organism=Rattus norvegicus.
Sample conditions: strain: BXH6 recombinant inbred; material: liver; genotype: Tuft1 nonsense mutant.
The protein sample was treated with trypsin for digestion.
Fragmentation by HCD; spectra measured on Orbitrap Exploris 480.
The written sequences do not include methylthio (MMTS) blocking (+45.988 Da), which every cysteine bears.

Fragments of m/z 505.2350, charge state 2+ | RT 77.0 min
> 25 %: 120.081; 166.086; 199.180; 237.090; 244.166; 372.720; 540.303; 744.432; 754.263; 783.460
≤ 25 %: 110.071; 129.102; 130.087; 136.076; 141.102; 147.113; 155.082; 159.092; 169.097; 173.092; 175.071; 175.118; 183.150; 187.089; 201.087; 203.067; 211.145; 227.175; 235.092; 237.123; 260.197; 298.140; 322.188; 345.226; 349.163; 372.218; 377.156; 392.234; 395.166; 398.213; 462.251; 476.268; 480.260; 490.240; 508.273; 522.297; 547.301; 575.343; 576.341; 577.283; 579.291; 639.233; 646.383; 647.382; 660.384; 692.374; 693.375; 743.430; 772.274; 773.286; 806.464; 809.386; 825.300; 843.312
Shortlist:
- AECLAMLGR	90%
Monoisotopic mass: 1008.4555 Da | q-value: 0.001 | From protein: DnaJ homolog subfamily C member 7 (Dnajc7, A0A0G2K435) | Residues: 268-276 | Species: Rattus norvegicus
Fragment matches: 173.092 (a2) | 175.118 (y1) | 201.087 (b2) | 322.188 (y6-NH3²⁺) | 345.226 (y3) | 476.268 (y4) | 547.301 (y5) | 660.384 (y6) | 809.386 (y7)